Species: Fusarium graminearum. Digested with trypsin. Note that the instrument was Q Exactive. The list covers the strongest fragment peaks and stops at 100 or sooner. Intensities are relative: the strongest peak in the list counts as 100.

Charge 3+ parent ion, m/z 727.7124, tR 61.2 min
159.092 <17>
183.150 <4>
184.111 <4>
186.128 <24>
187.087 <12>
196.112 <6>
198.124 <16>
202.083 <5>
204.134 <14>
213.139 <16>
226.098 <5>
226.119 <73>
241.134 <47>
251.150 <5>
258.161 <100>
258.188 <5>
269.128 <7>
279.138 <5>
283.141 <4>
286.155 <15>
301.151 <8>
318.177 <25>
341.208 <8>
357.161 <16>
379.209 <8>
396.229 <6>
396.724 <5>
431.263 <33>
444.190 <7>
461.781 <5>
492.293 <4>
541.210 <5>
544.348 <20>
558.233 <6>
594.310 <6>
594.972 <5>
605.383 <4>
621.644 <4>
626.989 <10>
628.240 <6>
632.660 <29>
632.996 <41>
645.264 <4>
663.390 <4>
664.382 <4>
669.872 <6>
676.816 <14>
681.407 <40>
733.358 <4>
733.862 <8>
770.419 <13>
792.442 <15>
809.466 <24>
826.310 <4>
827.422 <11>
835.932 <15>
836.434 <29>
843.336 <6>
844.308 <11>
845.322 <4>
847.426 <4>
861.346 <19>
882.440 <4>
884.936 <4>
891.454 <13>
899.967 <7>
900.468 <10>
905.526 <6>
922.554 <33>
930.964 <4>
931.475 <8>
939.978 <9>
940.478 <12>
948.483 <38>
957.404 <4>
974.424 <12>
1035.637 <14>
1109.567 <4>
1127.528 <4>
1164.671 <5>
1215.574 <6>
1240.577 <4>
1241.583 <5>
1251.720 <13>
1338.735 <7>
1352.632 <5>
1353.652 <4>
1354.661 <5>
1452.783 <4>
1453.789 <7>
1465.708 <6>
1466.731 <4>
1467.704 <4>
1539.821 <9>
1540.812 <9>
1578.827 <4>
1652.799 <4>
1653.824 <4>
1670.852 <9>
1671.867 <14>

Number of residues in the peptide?
19 residues long.

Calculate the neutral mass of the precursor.
First m/z − 1.00728, then × 3: 2180.115 Da.

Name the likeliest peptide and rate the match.
WVPQMSNSSEILQHILNGK
Assignment confidence: very strong, 99%

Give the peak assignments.
204.13  y2
318.18  y3
431.26  y4
544.35  y5
681.41  y6
341.21  y6++
809.47  y7
922.55  y8
461.78  y8++
1035.64  y9
1164.67  y10
1251.72  y11
1338.74  y12
669.87  y12++
1452.78  y13
1539.82  y14
770.42  y14++
1670.85  y15
835.93  y15++
899.97  y16++
948.48  y17++
632.66  y17+++
286.16  b2
301.15  y3-NH3
664.38  y6-NH3
792.44  y7-NH3
396.72  y7-NH3++
905.53  y8-NH3
1653.82  y15-NH3
827.42  y15-NH3++
891.45  y16-NH3++
939.98  y17-NH3++
1241.58  b11-H2O
1354.66  b12-H2O
258.16  a2
198.12  PQ-CO internal
202.08  SN internal
226.12  PQ internal
251.15  HI internal
357.16  PQM internal
379.21  LQH internal
444.19  PQMS internal
492.29  ILQH internal
558.23  PQMSN internal
645.26  PQMSNS internal
159.09  Imm-W
633.00  y17+++ isotope
836.43  y15++ isotope
900.47  y16++ isotope
940.48  y17-NH3++ isotope
1453.79  y13 isotope
1540.81  y14 isotope
1671.87  y15 isotope